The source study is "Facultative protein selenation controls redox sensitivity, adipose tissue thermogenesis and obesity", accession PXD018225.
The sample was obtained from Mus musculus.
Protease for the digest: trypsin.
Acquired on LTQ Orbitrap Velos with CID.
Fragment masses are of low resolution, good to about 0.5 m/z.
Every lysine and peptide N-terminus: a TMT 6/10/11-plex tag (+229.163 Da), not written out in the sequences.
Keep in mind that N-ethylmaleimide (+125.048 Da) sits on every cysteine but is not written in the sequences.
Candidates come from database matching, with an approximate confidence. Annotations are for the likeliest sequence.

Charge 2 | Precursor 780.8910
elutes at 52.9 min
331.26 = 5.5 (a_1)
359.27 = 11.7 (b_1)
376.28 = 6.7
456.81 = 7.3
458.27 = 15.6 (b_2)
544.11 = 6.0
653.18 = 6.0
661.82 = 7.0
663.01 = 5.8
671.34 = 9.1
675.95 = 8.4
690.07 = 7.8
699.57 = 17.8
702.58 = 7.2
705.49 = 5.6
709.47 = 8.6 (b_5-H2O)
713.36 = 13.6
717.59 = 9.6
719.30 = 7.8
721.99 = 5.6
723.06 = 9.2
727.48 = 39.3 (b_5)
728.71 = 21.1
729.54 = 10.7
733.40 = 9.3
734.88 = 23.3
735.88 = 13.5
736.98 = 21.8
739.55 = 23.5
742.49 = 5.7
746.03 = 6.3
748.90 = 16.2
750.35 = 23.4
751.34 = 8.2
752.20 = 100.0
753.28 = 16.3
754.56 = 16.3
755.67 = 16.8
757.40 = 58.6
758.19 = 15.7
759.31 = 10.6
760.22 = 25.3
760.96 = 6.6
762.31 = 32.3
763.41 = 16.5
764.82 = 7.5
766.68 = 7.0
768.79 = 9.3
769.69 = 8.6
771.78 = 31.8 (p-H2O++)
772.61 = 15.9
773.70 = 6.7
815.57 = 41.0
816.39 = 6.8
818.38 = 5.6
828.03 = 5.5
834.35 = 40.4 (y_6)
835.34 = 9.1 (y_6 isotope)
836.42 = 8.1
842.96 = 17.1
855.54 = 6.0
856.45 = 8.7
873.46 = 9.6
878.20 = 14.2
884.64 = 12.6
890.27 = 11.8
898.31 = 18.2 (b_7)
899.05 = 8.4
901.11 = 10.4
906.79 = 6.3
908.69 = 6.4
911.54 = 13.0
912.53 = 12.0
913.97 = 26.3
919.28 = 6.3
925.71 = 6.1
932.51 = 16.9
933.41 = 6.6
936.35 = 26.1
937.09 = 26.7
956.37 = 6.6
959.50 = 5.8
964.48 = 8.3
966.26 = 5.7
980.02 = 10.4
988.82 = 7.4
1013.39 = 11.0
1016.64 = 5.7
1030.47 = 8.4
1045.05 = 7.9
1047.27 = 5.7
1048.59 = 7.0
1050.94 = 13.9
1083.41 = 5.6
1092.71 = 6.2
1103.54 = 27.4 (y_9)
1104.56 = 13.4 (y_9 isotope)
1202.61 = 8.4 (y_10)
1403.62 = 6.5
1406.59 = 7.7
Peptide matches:
  EVPGDGNCLFR (0.90)
PTMs: only the fixed ones
Chemical formula: C65[13C]4H106N17[15N]O21S
Share of listed intensity explained: 17%
Backbone bonds with an ion: 4 of 10
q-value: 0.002
Source protein: OTU domain-containing protein 3 (Otud3, B1AZ99)
Location: 68-78
Organism: Mus musculus
Neutral mass: 1559.767 Da
Order taken from the database: P3-D5, G6-N7, C8-R11